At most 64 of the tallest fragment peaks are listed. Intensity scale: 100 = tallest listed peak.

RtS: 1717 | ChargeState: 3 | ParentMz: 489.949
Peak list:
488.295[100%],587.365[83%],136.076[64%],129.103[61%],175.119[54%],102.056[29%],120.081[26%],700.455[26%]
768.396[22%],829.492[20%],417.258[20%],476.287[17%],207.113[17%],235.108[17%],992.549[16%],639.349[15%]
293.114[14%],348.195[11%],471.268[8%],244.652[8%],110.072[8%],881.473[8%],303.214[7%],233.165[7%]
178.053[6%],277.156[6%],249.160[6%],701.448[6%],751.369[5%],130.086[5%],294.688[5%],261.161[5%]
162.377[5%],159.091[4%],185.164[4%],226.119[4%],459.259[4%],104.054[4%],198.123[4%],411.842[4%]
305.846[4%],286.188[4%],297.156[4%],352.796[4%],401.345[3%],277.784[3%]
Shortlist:
- KSFLYEIVANKR (confidence 99%)
Modifications: none; Calculated monoisotopic mass: 1466.8245 Da; Intensity explained: 82%; Bond coverage: 8 of 11; Precursor neutral mass: 1466.825 Da
Identified fragments: immonium E = 102.06; immonium F = 120.08; immonium Y = 136.08; y(1) = 175.12; b(2)-18 = 198.12; internal SF-28 = 207.11; internal FL-28 = 233.17; internal SF = 235.11; y(4)^2 = 244.65; internal LY-28 = 249.16; internal FL = 261.16; internal LY = 277.16; y(2)-17 = 286.19; internal YE = 293.11; y(2) = 303.21; internal SFL = 348.20; y(3) = 417.26; b(4)-17 = 459.26; y(4)-17 = 471.27; b(4) = 476.29; y(4) = 488.30; y(5) = 587.37; b(5) = 639.35; y(6) = 700.46; b(6)-17 = 751.37; b(6) = 768.40; y(7) = 829.49; b(7) = 881.47; y(8) = 992.55

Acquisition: Source organism: Salmo salar. Experimental condition: material: skin mucus; time: 7 weeks of feeding. For digestion, trypsin was used. Spectra were recorded on Q Exactive using HCD fragmentation.